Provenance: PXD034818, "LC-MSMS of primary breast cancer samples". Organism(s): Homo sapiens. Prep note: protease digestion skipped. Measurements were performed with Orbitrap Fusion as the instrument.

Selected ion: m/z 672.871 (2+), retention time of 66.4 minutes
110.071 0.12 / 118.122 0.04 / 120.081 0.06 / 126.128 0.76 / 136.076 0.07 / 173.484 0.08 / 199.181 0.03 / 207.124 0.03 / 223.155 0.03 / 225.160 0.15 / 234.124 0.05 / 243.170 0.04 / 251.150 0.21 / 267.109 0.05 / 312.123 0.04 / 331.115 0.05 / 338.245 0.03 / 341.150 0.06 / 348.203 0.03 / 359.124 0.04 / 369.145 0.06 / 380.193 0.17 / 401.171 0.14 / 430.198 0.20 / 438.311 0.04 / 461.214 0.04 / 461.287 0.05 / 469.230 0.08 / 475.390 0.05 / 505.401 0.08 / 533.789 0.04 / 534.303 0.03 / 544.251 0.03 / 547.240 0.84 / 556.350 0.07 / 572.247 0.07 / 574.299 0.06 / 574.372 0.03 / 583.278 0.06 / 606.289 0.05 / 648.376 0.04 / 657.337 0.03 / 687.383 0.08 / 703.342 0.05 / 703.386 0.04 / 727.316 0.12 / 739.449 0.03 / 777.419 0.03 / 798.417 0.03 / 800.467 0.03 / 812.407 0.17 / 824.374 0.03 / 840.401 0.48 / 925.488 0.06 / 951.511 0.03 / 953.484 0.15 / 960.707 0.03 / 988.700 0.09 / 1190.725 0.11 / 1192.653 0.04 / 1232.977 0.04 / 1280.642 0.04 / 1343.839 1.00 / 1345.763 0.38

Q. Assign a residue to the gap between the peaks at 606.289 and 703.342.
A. The residue mass of proline (P) is 97.053, which matches the gap of 97.053.

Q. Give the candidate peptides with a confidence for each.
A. IHEPEPHILLF
Estimated confidence: 99%

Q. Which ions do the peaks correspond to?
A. 110.071 [H immonium]; 120.081 [F immonium]; 223.155 [a2]; 251.150 [b2]; 380.193 [b3]; 533.789 [b9²⁺]; 606.289 [b5]; 703.342 [b6]; 739.449 [y6]; 812.407 [a7]; 840.401 [b7]; 925.488 [a8]; 953.484 [b8]

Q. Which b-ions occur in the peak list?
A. b2, b3, b5, b6, b7, b8 and b9.

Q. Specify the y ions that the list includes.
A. y6.

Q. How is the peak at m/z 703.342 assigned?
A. It is b6 at m/z 703.342: the first 6 residues (IHEPEP), charge 1+.